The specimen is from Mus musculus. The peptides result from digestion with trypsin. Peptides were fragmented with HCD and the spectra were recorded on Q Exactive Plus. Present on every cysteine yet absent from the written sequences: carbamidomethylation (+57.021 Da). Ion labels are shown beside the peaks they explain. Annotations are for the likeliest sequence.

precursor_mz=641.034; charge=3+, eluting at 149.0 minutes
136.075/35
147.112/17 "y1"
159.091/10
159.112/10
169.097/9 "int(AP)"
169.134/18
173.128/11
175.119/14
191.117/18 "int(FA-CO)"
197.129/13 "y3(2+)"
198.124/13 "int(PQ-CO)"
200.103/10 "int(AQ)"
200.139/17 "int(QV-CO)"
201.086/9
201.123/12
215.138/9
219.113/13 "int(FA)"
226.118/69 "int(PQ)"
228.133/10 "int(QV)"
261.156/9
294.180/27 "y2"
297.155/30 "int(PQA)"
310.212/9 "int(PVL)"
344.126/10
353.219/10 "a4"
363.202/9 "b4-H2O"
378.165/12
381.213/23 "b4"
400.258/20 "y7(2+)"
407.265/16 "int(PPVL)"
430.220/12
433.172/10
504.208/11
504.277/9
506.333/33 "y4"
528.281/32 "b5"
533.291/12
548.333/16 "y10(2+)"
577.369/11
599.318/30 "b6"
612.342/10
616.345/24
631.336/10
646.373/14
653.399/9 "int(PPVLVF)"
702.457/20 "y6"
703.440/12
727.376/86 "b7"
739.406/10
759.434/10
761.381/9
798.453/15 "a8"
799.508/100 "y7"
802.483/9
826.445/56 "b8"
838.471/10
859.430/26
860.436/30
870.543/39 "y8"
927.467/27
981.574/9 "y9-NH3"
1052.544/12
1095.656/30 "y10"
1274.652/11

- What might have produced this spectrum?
  PPSVFAQVPQAPPVLVFK
Match probability: 0.99

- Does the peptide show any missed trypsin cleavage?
  None were missed.

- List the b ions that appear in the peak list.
  b4, b5, b6, b7 and b8.

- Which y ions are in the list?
  y1, y2, y3, y4, y6, y7, y8 and y10.